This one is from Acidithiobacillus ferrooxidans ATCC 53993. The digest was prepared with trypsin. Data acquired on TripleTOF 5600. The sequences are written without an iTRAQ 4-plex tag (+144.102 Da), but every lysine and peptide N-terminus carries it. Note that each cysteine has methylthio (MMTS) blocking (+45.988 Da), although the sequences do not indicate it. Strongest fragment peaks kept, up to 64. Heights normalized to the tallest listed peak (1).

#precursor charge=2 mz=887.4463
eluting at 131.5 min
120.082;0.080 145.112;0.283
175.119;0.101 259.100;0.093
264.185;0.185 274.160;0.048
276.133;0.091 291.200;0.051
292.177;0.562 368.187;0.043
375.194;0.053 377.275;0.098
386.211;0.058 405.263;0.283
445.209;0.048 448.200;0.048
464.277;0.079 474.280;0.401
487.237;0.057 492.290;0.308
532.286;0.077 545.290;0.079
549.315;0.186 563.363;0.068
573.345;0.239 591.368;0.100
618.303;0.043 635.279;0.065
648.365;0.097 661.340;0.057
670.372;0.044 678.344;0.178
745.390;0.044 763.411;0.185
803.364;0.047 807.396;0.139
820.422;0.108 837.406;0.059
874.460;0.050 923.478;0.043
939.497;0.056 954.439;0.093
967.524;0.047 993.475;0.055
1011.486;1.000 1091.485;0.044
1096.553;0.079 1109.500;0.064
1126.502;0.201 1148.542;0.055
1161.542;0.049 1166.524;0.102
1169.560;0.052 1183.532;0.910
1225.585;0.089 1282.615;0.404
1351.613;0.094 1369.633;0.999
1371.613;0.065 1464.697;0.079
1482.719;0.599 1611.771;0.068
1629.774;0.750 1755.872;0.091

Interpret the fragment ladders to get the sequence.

The precursor is at m/z 887.4463, its charge is 2+, and its neutral mass is 1772.878 Da.

y series, reading in from the C-terminus, initial value water plus a proton (19.018):
y1 175.119: +156.101 = R
y? 549.315: +374.196 = an unassigned stretch
y? 678.344: +129.029 = E
y? 807.396: +129.052 = E
y? 1011.486: +204.090 = maybe F + G; order not shown
y? 1126.502: +115.016 = D
y? 1183.532: +57.030 = G
y? 1282.615: +99.083 = V
y? 1369.633: +87.018 = S
y? 1482.719: +113.086 = L/I
Final y -> MH+: 291.17 = F with the terminal +144.10

Starting from a proton (1.007), the b series reads from the N-terminus:
b1 292.177: +291.170 = F with the terminal +144.10
b2 405.263: +113.086 = L/I
b3 492.290: +87.027 = S
b4 591.368: +99.078 = V
b6 763.411: +172.043 = maybe D + G; order not shown
b7 820.422: +57.011 = G
b? 1225.585: +405.163 = an unassigned stretch

From b 820.422, y 807.396 and the neutral mass: 147.07 = F

The steps fix FLSVGDGFEE{374.196}R, where a mass stands for residues that they leave open. Any L could be I.

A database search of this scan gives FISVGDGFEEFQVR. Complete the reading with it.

374.196 Da is FQV, whose residues add up to 374.195.
Whole peptide: calculated 1772.886 Da, measured 1772.878.

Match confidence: 0.99
Assigned peaks: 175.119 = y1, 549.315 = y4, 678.344 = y5, 807.396 = y6, 1011.486 = y8, 1126.502 = y9, 1183.532 = y10, 1282.615 = y11, 1369.633 = y12, 1482.719 = y13, 292.177 = b1, 405.263 = b2, 492.290 = b3, 591.368 = b4, 763.411 = b6, 820.422 = b7, 1096.553 = b9, 1225.585 = b10, 532.286 = y4-NH3, 661.340 = y5-NH3, 993.475 = y8-H2O, 1109.500 = y9-NH3, 1166.524 = y10-NH3, 1351.613 = y12-H2O, 1464.697 = y13-H2O, 474.280 = b3-H2O, 573.345 = b4-H2O, 745.390 = b6-H2O, 264.185 = a1, 563.363 = a4, 276.133 = internal-FQ, 120.082 = F immonium